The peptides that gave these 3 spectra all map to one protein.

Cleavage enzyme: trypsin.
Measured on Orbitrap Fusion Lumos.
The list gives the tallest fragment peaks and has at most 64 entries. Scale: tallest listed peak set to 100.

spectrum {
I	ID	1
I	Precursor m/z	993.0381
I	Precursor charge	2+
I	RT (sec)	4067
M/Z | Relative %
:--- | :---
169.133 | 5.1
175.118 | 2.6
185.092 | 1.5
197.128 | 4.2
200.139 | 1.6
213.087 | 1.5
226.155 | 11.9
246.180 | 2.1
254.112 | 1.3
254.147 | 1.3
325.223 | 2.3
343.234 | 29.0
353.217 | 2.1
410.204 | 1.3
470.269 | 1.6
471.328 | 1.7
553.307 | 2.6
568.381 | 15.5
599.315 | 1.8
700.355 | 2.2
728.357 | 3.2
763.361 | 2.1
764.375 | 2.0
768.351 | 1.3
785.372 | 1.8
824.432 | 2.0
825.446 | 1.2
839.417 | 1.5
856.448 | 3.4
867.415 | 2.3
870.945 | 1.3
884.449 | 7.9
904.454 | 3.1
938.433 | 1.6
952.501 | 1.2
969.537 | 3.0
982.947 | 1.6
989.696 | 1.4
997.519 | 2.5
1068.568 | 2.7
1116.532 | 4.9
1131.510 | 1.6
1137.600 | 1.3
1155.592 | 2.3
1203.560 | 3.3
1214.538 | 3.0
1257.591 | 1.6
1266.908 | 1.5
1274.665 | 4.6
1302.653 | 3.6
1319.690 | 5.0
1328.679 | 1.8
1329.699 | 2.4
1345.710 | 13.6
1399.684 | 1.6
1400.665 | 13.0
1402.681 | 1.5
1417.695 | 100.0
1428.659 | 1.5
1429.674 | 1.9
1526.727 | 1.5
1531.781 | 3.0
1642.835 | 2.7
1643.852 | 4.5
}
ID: RIAEEEGVIASFDPKPVK (prob. 99%)
Marked peaks:
| m/z | ion |
|---|---|
| 169.133 | internal PV-CO |
| 185.092 | internal DP-CO |
| 197.128 | internal PV |
| 213.087 | internal DP |
| 226.155 | internal PK |
| 246.180 | y2 |
| 325.223 | y3-H2O |
| 343.234 | y3 |
| 470.269 | b4 |
| 471.328 | y4 |
| 568.381 | y5 |
| 599.315 | b5 |
| 728.357 | b6 |
| 768.351 | b7-NH3 |
| 785.372 | b7 |
| 856.448 | a8 |
| 867.415 | b8-NH3 |
| 884.449 | b8 |
| 969.537 | a9 |
| 997.519 | b9 |
| 1068.568 | b10 |
| 1137.600 | b11-H2O |
| 1155.592 | b11 |
| 1274.665 | a12 |
| 1302.653 | b12 |
| 1399.684 | b13-H2O |
| 1400.665 | b13-NH3 |
| 1417.695 | b13 |
| 1642.835 | b15 |
| 1643.852 | b15 M+1 |

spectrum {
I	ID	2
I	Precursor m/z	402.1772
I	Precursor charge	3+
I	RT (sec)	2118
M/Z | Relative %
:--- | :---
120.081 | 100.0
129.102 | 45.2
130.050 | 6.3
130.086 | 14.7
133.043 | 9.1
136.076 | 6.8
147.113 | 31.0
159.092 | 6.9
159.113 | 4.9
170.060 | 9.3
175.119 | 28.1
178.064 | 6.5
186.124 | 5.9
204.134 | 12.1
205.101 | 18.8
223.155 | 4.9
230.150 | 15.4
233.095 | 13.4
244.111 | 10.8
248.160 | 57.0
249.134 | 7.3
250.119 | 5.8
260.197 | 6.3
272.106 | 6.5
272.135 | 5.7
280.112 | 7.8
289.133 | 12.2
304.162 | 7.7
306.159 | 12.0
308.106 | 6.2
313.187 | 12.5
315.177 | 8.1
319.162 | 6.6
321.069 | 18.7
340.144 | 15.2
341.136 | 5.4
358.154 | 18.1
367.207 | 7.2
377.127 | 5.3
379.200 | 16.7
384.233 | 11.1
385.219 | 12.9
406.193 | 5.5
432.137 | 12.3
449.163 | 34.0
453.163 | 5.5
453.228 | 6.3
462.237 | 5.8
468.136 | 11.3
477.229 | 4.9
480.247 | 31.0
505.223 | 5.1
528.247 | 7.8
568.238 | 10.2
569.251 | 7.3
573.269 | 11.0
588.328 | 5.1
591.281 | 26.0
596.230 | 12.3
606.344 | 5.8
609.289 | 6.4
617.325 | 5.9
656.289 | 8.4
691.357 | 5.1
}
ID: KC(+57.02)C(+57.02)FETMTK (prob. 99%)
Marked peaks:
| m/z | ion |
|---|---|
| 120.081 | Imm-F |
| 129.102 | y1-H2O |
| 130.086 | y1-NH3 |
| 133.043 | Imm-C(cam) |
| 147.113 | y1 |
| 205.101 | internal TM-CO |
| 230.150 | y2-H2O |
| 233.095 | internal TM |
| 248.160 | y2 |
| 272.106 | b2-NH3 |
| 280.112 | internal C(+57.02)F-CO |
| 289.133 | b2 |
| 308.106 | internal C(+57.02)F |
| 321.069 | internal C(+57.02)C(+57.02) |
| 379.200 | y3 |
| 432.137 | b3-NH3 |
| 449.163 | b3 |
| 462.237 | y4-H2O |
| 468.136 | internal C(+57.02)C(+57.02)F |
| 480.247 | y4 |
| 568.238 | a4 |
| 591.281 | y5-H2O |
| 596.230 | b4 |
| 609.289 | y5 |

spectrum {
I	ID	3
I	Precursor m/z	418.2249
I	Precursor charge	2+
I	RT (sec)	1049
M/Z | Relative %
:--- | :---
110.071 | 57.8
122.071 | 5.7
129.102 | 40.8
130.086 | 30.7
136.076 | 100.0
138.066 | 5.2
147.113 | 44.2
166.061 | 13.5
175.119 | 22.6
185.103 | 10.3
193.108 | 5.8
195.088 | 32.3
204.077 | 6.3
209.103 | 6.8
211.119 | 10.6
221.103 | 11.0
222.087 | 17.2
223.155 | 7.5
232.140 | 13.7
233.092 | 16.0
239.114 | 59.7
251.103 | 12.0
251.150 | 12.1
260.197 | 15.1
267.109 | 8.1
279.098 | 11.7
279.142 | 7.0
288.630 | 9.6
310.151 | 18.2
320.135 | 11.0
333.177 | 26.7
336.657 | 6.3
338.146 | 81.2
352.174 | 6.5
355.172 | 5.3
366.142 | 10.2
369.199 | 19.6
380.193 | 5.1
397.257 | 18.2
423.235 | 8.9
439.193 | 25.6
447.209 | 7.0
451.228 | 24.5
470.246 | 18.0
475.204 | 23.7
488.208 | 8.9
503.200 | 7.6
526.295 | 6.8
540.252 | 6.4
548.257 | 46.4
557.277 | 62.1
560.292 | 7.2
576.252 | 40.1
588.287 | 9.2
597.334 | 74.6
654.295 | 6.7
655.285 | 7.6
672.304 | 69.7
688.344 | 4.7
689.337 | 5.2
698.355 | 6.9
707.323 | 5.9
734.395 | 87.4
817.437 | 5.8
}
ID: THAEHIK (prob. 99%)
Marked peaks:
| m/z | ion |
|---|---|
| 110.071 | Imm-H |
| 129.102 | y1-H2O |
| 130.086 | y1-NH3 |
| 147.113 | y1 |
| 211.119 | a2 |
| 221.103 | b2-H2O |
| 239.114 | b2 |
| 260.197 | y2 |
| 288.630 | b5++ |
| 310.151 | b3 |
| 320.135 | internal HAE-H2O |
| 338.146 | internal HAE |
| 380.193 | internal EHI |
| 397.257 | y3 |
| 439.193 | b4 |
| 451.228 | internal AEHI |
| 475.204 | internal HAEH |
| 526.295 | y4 |
| 548.257 | a5 |
| 576.252 | b5 |
| 597.334 | y5 |
| 689.337 | b6 |
| 734.395 | y6 |
Looks chimeric with: YDSTHGR [z=2] - y1 175.119, y2 232.140, b2 279.098, y3 369.199, y4 470.246, y5 557.277, y6 672.304

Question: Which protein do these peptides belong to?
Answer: Glutamine synthetase (g.12758, A0A1B6FKB6, Cuerna arida).

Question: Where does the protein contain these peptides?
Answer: KCCFETMTK (146-154), RIAEEEGVIASFDPKPVK (258-275), THAEHIK (311-317).

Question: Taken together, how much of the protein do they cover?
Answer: 9% coverage, from 34 of 394 residues.